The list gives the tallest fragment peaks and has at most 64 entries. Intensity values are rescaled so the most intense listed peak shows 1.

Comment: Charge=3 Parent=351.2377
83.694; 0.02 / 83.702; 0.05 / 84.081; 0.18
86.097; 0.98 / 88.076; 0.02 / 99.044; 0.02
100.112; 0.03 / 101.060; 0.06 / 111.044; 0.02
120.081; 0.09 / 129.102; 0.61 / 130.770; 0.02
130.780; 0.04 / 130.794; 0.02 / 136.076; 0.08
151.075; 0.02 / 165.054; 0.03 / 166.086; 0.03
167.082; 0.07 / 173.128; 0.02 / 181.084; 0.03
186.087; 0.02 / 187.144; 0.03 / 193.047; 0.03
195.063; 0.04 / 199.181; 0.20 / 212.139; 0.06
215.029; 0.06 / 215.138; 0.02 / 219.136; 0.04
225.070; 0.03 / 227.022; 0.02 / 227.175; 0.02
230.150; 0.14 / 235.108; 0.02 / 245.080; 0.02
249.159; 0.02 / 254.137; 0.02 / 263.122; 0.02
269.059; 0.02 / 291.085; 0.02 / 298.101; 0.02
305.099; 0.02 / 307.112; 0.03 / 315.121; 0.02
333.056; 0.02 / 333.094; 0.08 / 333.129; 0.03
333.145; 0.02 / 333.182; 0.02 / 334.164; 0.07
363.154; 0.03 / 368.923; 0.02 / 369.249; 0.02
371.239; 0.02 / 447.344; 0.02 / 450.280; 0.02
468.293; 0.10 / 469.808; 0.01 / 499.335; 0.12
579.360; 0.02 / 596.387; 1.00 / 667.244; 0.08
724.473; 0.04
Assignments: {"499.34": "y(4)", "596.39": "y(5) +P", "469.81": "y(8)++ +ITK", "227.18": "b(2) +II", "129.10": "y(1)-H2O", "579.36": "y(5)-NH3", "199.18": "a(2)", "187.14": "internal IT-CO", "212.14": "internal TK-H2O", "215.14": "internal IT", "230.15": "internal TK", "450.28": "internal PPVR", "84.08": "immonium K-NH3", "86.10": "immonium L/I"}
Match: IITKPPVRK
Assignment confidence: 99%
Elemental formula: C49H90N14O11 | Precursor mass error: -0.1 ppm | Share of listed intensity explained: 67% | Backbone bonds with an ion: 4 of 8 | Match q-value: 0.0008 | From protein: Cytoplasmic dynein 1 light intermediate chain 1 (DYNC1LI1, Q9Y6G9) | Residues: 352-360 | Taxon: Homo sapiens | Precursor neutral mass: 1050.691 Da | Stretches of unproven order: T3-K4, P6-K9

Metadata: The sample was prepared from Homo sapiens. Sample details: material: leukemic blasts; clinical group: acute myeloid leukemia; extract: MHC class I peptides. Protease digestion: not performed. What were the spectra measured on? Q Exactive HF.